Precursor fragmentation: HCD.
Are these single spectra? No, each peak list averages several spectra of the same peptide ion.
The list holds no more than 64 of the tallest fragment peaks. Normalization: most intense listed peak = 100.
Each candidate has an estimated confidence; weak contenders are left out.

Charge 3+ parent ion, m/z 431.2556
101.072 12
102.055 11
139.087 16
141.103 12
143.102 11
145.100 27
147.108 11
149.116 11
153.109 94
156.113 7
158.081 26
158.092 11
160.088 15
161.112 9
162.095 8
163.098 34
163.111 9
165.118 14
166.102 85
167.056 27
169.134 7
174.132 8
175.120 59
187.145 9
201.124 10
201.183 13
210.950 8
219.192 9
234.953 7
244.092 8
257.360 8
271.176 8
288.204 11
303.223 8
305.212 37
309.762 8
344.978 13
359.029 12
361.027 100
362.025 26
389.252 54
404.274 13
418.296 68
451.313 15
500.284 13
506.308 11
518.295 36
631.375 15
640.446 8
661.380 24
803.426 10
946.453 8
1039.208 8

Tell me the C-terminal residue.
R, arginine.

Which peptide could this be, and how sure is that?
(+304.21)-LAGDLETLR
Probability: 99%

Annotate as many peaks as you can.
Imm-E 102.055; y1-NH3 158.092; y1 175.120; int(AGD) 244.092; y2-NH3 271.176; y2 288.204; cleaved tag 305.212; y3 389.252; b1 418.296; y4-H2O 500.284; y4 518.295; y5 631.375; b4 661.380; y7 803.426

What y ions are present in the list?
y1, y2, y3, y4, y5 and y7.

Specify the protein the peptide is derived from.
Outer membrane protein assembly factor BamA (bamA, P0A940), residues 219 to 227.

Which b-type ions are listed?
b1 and b4.

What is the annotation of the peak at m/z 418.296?
Ion: b1. m/z: 418.296. Corresponds to the first residue (L), charge 1+.